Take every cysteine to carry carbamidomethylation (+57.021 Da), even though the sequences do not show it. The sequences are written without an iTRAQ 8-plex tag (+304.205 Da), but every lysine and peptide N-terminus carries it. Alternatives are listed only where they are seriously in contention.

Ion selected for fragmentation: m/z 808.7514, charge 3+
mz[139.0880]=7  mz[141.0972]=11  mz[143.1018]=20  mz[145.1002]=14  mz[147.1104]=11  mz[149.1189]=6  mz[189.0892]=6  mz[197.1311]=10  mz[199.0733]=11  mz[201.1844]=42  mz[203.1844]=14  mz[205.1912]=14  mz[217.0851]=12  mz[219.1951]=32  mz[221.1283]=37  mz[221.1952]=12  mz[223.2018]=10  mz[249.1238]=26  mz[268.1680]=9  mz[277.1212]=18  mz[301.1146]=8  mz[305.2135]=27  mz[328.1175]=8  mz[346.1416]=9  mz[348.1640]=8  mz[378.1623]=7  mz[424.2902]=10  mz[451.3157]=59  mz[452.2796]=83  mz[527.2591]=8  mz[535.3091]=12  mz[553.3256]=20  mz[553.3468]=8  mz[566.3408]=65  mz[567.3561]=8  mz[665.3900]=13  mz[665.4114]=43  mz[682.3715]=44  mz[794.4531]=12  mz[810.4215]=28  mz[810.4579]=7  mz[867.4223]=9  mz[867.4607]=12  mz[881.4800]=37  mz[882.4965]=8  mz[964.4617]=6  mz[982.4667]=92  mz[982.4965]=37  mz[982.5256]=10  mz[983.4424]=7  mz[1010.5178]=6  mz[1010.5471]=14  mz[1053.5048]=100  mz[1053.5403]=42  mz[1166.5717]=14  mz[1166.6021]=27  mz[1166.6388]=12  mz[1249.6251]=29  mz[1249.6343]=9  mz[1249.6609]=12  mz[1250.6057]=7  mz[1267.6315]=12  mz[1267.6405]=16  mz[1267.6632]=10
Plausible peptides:
1) FTEQGDALTFESEVDK (secure, 99%)
Calculated monoisotopic mass: 2423.2318 Da | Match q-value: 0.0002 | Neutral mass: 2423.232 Da
Ions assigned: 221.1283 -> internal TF-CO; 249.1238 -> internal TF; 301.1146 -> internal QGD; 305.2135 -> tag ion; 378.1623 -> internal TFE; 424.2902 -> a1+; 451.3157 -> y1+; 452.2796 -> b1+; 535.3091 -> b2-H2O+; 553.3256 -> b2+; 566.3408 -> y2+; 665.4114 -> y3+; 682.3715 -> b3+; 794.4531 -> y4+; 810.4215 -> b4+; 867.4607 -> b5+; 881.4800 -> y5+; 964.4617 -> b6-H2O+; 982.4667 -> b6+; 1010.5178 -> y6+; 1053.5048 -> b7+; 1166.6021 -> b8+; 1249.6343 -> b9-H2O+; 1250.6057 -> b9-NH3+; 1267.6405 -> b9+

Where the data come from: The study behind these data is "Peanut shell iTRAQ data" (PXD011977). In terms of species, the sample is from Arachis hypogaea. Sample conditions: run type: fraction series; material: shell; extract: high-pH reversed-phase peptide fraction; itraq channels: mixed treatment conditions. For digestion, trypsin was used. Instrument of acquisition: TripleTOF 5600.